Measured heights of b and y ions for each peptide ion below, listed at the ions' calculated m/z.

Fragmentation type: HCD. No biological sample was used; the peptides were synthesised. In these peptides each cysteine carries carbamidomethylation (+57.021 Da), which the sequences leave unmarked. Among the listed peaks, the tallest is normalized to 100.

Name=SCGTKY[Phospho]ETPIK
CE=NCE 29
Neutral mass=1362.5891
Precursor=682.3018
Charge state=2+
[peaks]
    {147.113, 87} = y1
    {248.070, 43} = b2
    {260.197, 15} = y2
    {305.091, 11} = b3
    {357.250, 86} = y3
    {406.139, 11} = b4
    {458.297, 51} = y4
    {479.736, 5} = y7^2
    {504.181, 14} = b8^2
    {530.260, 7} = y8^2
    {552.707, 20} = b9^2
    {558.770, 86} = y9^2
    {587.340, 6} = y5
    {638.786, 39} = y10^2
    {830.370, 37} = y6
    {906.306, 50} = b7
    {958.465, 26} = y7
    {1007.354, 100} = b8
    {1059.512, 16} = y8
    {1116.534, 87} = y9
    {1217.491, 85} = b10
//

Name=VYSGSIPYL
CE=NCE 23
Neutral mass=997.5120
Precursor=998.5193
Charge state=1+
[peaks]
    {263.139, 1} = b2
    {295.165, 2} = y2
    {392.218, 100} = y3
    {407.193, 2} = b4
    {494.225, 11} = b5
    {505.302, 8} = y4
    {607.309, 71} = b6
    {649.356, 1} = y6
    {704.361, 2} = b7
    {736.388, 7} = y7
//

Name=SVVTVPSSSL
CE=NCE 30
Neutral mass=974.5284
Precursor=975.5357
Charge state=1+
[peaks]
    {187.108, 2} = b2
    {219.134, 3} = y2
    {286.176, 3} = b3
    {306.166, 6} = y3
    {387.224, 13} = b4
    {393.198, 5} = y4
    {486.292, 5} = b5
    {490.251, 100} = y5
    {589.319, 11} = y6
//

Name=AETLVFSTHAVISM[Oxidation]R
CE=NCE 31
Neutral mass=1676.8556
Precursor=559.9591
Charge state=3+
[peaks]
    {175.119, 10} = y1
    {201.087, 59} = b2
    {302.135, 27} = b3
    {322.154, 2} = y2
    {409.186, 9} = y3
    {415.219, 25} = b4
    {465.745, 12} = y8^2
    {509.261, 29} = y9^2
    {514.287, 3} = b5
    {522.270, 19} = y4
    {582.795, 94} = y10^2
    {621.339, 22} = y5
    {632.329, 100} = y11^2
    {688.871, 28} = y12^2
    {692.376, 25} = y6
    {739.395, 56} = y13^2
    {829.435, 17} = y7
    {930.483, 8} = y8
    {1017.515, 12} = y9
    {1164.583, 10} = y10
//

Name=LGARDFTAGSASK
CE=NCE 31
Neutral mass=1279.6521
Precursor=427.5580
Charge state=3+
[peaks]
    {147.113, 15} = y1
    {171.113, 5} = b2
    {196.611, 1} = y4^2
    {234.145, 35} = y2
    {257.143, 3} = b5^2
    {260.640, 1} = y6^2
    {305.182, 14} = y3
    {392.214, 11} = y4
    {398.251, 2} = b4
    {449.235, 46} = y5
    {513.278, 13} = b5
    {520.273, 46} = y6
    {555.781, 13} = y11^2
    {584.291, 100} = y12^2
    {621.320, 10} = y7
    {660.346, 17} = b6
    {761.394, 10} = b7
    {768.389, 2} = y8
    {832.431, 1} = b8
    {883.416, 2} = y9
    {889.453, 2} = b9
//

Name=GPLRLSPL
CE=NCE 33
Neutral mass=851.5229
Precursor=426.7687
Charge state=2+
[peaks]
    {155.081, 11} = b2
    {229.155, 100} = y2
    {316.187, 8} = y3
    {361.221, 16} = b7^2
    {424.267, 31} = b4
    {537.351, 6} = b5
    {585.372, 10} = y5
    {624.383, 81} = b6
    {698.456, 26} = y6
//

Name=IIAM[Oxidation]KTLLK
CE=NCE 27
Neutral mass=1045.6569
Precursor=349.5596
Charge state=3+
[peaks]
    {147.113, 49} = y1
    {187.144, 2} = y3^2
    {227.175, 11} = b2
    {260.197, 19} = y2
    {373.281, 8} = y3
    {375.233, 27} = y6^2
    {410.752, 100} = y7^2
    {467.294, 61} = y8^2
    {474.329, 17} = y4
    {602.424, 38} = y5
    {674.391, 13} = b6
    {749.459, 19} = y6
    {787.475, 5} = b7
    {820.496, 20} = y7
//

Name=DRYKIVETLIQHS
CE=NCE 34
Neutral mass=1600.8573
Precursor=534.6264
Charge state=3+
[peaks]
    {106.050, 35} = y1
    {243.109, 100} = y2
    {272.135, 11} = b2
    {282.150, 7} = b4^2
    {299.171, 3} = y5^2
    {338.692, 36} = b5^2
    {349.695, 2} = y6^2
    {371.167, 26} = y3
    {388.227, 35} = b6^2
    {435.199, 9} = b3
    {452.748, 13} = b7^2
    {463.751, 1} = y8^2
    {484.251, 36} = y4
    {503.272, 17} = b8^2
    {520.293, 3} = y9^2
    {559.814, 22} = b9^2
    {563.294, 54} = b4
    {597.336, 20} = y5
    {616.356, 11} = b10^2
    {676.378, 33} = b5
    {680.385, 17} = b11^2
    {698.383, 31} = y6
    {775.446, 10} = b6
    {827.426, 24} = y7
    {904.489, 7} = b7
    {926.494, 8} = y8
    {1005.536, 2} = b8
    {1118.620, 3} = b9
    {1231.704, 2} = b10
//

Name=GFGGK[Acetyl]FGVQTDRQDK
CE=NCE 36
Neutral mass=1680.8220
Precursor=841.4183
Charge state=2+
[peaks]
    {147.113, 21} = y1
    {205.097, 24} = b2
    {262.119, 6} = b3
    {319.140, 9} = b4
    {489.246, 18} = b5
    {546.299, 39} = y4
    {661.326, 8} = y5
    {739.373, 10} = y13^2
    {762.374, 35} = y6
    {890.433, 45} = y7
    {989.501, 19} = y8
    {1046.522, 100} = y9
    {1193.591, 84} = y10
    {1477.739, 6} = y13
//

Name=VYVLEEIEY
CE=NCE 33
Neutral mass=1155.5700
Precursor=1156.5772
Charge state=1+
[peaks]
    {182.081, 1} = y1
    {263.139, 100} = b2
    {311.124, 2} = y2
    {362.207, 61} = b3
    {424.208, 1} = y3
    {475.292, 11} = b4
    {604.334, 15} = b5
    {733.377, 15} = b6
//

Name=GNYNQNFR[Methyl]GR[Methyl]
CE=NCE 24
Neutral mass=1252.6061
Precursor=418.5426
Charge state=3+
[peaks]
    {172.072, 12} = b2
    {208.640, 1} = y3^2
    {246.156, 2} = y2
    {282.174, 7} = y4^2
    {335.135, 2} = b3
    {339.196, 12} = y5^2
    {403.225, 36} = y6^2
    {460.246, 62} = y7^2
    {541.778, 100} = y8^2
//

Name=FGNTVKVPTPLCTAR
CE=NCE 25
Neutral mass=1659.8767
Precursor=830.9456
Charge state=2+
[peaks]
    {519.256, 11} = b5
    {746.420, 44} = b7
    {915.472, 100} = y8
    {1014.540, 33} = y9
    {1142.635, 33} = y10
    {1241.703, 6} = y11
//